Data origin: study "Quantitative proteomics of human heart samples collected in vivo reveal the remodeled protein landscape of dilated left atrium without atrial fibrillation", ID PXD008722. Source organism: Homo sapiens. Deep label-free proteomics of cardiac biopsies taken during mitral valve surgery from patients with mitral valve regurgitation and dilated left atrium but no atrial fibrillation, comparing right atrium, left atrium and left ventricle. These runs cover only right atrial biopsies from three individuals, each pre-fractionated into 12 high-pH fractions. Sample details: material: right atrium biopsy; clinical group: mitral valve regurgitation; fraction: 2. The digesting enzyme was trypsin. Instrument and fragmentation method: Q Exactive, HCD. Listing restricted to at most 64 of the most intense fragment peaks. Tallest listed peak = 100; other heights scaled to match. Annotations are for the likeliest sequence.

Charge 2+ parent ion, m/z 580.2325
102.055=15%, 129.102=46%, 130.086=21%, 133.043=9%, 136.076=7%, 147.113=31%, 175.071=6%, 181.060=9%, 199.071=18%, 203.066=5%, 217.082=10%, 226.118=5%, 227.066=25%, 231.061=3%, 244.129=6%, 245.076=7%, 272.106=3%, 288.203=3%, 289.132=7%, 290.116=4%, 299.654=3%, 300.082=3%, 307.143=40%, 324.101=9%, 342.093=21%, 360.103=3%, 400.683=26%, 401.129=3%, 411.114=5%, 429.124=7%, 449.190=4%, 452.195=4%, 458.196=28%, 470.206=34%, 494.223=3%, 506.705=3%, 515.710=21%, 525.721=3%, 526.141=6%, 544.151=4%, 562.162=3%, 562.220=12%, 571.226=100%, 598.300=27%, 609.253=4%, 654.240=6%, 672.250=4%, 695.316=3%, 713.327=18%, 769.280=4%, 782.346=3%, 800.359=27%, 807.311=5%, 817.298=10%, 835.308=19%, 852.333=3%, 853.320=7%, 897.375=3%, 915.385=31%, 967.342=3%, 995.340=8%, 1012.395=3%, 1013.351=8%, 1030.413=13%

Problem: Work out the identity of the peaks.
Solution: 147.113 is y1 +K, 307.143 is y2 +C(cam), 470.206 is y3 +Y, 598.300 is y4 +K, 299.654 is y4++, 713.327 is y5 +D, 800.359 is y6 +S, 400.683 is y6++, 915.385 is y7 +D, 458.196 is y7++, 1030.413 is y8 +D, 515.710 is y8++, 245.076 is b2 +ED, 360.103 is b3 +D, 562.162 is b5 +SD, 853.320 is b7 +KY, 1013.351 is b8 +C(cam), 129.102 is y1-H2O, 130.086 is y1-NH3, 289.132 is y2-H2O, 290.116 is y2-NH3, 452.195 is y3-H2O, 695.316 is y5-H2O, 782.346 is y6-H2O, 897.375 is y7-H2O, 449.190 is y7-H2O++, 1012.395 is y8-H2O, 506.705 is y8-H2O++, 227.066 is b2-H2O, 342.093 is b3-H2O, 429.124 is b4-H2O, 544.151 is b5-H2O, 672.250 is b6-H2O, 835.308 is b7-H2O, 995.340 is b8-H2O, 102.055 is a1, 217.082 is a2, 571.226 is prec-H2O++, 175.071 is int DS-CO, 203.066 is int DS, 231.061 is int DD, 244.129 is int DK, 324.101 is int YC(cam), 494.223 is int SDKY, 133.043 is C(cam) immonium, 136.076 is Y immonium

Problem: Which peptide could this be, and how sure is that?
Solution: EDDSDKYC(cam)K (confidence 0.99)